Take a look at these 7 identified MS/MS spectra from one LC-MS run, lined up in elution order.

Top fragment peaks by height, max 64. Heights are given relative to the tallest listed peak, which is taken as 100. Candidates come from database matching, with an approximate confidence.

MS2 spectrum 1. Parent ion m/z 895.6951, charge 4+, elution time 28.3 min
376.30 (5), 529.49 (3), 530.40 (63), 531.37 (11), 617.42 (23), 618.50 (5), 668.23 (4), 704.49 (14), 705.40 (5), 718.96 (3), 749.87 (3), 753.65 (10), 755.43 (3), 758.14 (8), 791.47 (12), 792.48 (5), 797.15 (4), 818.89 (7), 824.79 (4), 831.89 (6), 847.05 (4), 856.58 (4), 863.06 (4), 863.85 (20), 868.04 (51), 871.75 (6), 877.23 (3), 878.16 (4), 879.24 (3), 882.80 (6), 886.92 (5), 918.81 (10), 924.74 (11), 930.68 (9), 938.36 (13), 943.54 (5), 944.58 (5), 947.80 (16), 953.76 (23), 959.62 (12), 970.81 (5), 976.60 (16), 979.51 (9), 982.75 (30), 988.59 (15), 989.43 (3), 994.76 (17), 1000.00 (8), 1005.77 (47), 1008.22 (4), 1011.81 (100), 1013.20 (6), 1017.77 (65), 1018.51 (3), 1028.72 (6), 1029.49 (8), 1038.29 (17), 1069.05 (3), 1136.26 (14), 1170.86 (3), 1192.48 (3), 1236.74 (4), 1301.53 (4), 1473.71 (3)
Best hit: (tmt)-SPSPSSPAAVNHHSSSDISPVSNESTSSSPGK(tmt) (high, 90%)
Fragment matches: [(376.30, "y1"), (530.40, "y3"), (531.37, "y3 iso1"), (617.42, "y4"), (618.50, "y4 iso1"), (704.49, "y5"), (705.40, "y5 iso1"), (749.87, "b13^2+"), (753.65, "y13^2+"), (791.47, "y6"), (792.48, "y6 iso1"), (868.04, "b24^3+"), (930.68, "b26^3+"), (938.36, "b17^2+"), (959.62, "b27^3+"), (979.51, "y8"), (988.59, "b28^3+"), (994.76, "b18^2+"), (1017.77, "b29^3+"), (1029.49, "b19-NH3^2+ or b19-H2O^2+"), (1038.29, "b19^2+"), (1136.26, "b21^2+"), (1236.74, "b23^2+")]

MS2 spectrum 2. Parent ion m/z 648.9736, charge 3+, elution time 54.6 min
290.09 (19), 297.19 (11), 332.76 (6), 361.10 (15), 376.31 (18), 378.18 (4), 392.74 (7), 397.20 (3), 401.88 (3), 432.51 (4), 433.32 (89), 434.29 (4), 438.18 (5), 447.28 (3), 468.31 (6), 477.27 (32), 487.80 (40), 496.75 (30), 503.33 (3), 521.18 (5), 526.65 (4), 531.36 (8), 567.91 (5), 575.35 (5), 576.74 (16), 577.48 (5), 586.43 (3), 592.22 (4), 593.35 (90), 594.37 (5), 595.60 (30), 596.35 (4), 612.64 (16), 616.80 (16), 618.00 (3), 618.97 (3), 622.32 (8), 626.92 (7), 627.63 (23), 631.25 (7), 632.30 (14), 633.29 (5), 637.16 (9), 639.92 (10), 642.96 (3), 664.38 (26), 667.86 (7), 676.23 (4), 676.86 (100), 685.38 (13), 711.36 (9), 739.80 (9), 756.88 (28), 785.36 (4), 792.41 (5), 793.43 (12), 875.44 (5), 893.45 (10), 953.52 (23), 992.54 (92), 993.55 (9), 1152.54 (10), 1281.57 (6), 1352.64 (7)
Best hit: (tmt)-C(cam)LEC(cam)TVC(cam)EAC(cam)GK(tmt) (very high, 99%)
Fragment matches: [(297.19, "y3^2+"), (332.76, "y4^2+"), (376.31, "y1"), (433.32, "y2"), (434.29, "y2 iso1"), (468.31, "y6-H2O^2+"), (477.27, "y6^2+"), (487.80, "b6-H2O^2+"), (496.75, "b6^2+"), (503.33, "b2"), (567.91, "b7-H2O^2+"), (575.35, "y3-H2O"), (576.74, "b7^2+"), (577.48, "y8^2+"), (593.35, "y3"), (594.37, "y3 iso1"), (632.30, "b3 or b8-H2O^2+"), (664.38, "y4"), (667.86, "b9-H2O^2+"), (676.86, "b9^2+"), (756.88, "b10^2+"), (785.36, "b11^2+"), (792.41, "b4"), (793.43, "y5"), (875.44, "b5-H2O"), (893.45, "b5"), (953.52, "y6"), (992.54, "b6"), (993.55, "b6 iso1"), (1152.54, "b7"), (1281.57, "b8"), (1352.64, "b9")]

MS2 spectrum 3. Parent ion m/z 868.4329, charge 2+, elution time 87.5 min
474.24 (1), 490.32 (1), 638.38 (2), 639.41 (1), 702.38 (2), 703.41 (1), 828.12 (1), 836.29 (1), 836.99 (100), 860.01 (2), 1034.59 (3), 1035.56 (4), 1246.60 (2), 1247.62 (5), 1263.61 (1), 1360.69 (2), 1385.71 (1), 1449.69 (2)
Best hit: (tmt)-M(ox)LPDC(cam)LSAEGELR (high, 90%)
Fragment matches: [(474.24, "y4"), (490.32, "b2"), (702.38, "b4")]

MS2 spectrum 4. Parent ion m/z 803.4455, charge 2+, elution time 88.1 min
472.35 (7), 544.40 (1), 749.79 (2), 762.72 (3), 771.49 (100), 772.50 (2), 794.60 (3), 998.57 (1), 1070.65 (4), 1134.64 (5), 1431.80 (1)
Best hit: (tmt)-SNLM(ox)VATGDLAIR (high, 90%)
Fragment matches: [(472.35, "y4"), (544.40, "b3"), (762.72, "a5"), (794.60, "precursor-H2O^2+"), (1134.64, "b9"), (1431.80, "b12")]

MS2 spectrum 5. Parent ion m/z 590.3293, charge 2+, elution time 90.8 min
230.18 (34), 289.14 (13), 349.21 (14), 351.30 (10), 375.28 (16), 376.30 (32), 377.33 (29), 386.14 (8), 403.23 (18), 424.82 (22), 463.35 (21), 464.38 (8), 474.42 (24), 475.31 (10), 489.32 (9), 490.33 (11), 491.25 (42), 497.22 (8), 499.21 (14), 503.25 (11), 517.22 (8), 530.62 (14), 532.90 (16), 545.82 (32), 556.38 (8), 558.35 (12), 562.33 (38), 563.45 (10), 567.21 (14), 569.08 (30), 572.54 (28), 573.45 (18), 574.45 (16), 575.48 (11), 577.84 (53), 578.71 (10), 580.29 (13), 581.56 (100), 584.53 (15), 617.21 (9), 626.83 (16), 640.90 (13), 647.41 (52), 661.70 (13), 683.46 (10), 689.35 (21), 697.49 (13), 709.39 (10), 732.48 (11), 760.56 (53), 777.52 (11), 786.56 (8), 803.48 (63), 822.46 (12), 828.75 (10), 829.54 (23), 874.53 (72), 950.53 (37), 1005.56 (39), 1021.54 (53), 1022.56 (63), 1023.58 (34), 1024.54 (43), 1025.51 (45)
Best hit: (tmt)-FNVGLNMR (very high, 99%)
Fragment matches: [(289.14, "y2-NH3"), (349.21, "a1"), (403.23, "y3-NH3"), (463.35, "a2"), (491.25, "b2"), (562.33, "a3"), (581.56, "precursor-H2O^2+"), (647.41, "b4"), (689.35, "y6"), (732.48, "a5"), (760.56, "b5"), (803.48, "y7"), (874.53, "b6"), (1005.56, "b7")]

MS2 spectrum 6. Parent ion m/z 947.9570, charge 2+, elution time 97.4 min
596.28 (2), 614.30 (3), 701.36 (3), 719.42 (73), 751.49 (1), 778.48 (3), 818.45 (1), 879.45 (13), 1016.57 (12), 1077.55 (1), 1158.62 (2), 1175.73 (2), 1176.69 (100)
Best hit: (tmt)-FC(cam)VDQPTVPQTASES (high, 90%)
Fragment matches: [(701.36, "y7-H2O"), (719.42, "y7"), (751.49, "b4"), (818.45, "y8"), (879.45, "b5"), (1016.57, "y10"), (1077.55, "b7"), (1158.62, "b8-H2O"), (1176.69, "b8")]

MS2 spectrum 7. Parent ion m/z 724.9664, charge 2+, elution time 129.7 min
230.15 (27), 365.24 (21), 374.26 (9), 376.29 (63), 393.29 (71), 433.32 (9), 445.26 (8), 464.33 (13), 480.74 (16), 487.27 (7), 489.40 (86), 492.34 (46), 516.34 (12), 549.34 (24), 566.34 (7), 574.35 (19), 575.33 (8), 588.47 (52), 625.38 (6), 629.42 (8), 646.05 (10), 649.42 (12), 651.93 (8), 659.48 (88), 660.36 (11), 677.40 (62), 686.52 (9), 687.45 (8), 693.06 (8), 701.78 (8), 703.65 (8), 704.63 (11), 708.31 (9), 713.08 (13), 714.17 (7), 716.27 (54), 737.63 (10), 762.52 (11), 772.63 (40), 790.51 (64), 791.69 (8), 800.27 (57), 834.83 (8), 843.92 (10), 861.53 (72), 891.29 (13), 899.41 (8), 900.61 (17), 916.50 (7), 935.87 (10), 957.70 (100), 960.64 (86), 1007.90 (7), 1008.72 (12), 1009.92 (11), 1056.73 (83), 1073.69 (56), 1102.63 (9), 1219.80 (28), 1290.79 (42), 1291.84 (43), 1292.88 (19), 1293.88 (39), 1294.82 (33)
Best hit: (tmt)-YVGQLAVLK(tmt) (very high, 99%)
Fragment matches: [(365.24, "a1"), (376.29, "y1"), (393.29, "b1"), (464.33, "a2"), (489.40, "y2"), (492.34, "b2"), (549.34, "b3"), (588.47, "y3"), (649.42, "a4"), (659.48, "y4"), (677.40, "b4"), (716.27, "precursor-H2O^2+"), (762.52, "a5"), (772.63, "y5"), (790.51, "b5"), (791.69, "b5 iso1"), (861.53, "b6"), (900.61, "y6"), (957.70, "y7"), (960.64, "b7"), (1056.73, "y8"), (1073.69, "b8")]

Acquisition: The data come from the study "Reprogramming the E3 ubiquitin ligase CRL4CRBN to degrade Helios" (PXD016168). Derived from Homo sapiens. The sample: run type: fraction series; strain: Jurkat; material: cells; health: T-cell acute lymphoblastic leukemia cell line; time: 4 hours; tmt channels: vehicle (DMSO) x3, ALV1 1 µM, ALV2 1 µM; fraction: 9. Proteolytic enzyme: trypsin. The spectra come from Orbitrap Fusion Lumos, and fragmentation was by CID. Fragments were measured at unit resolution, so match them within 0.5 m/z.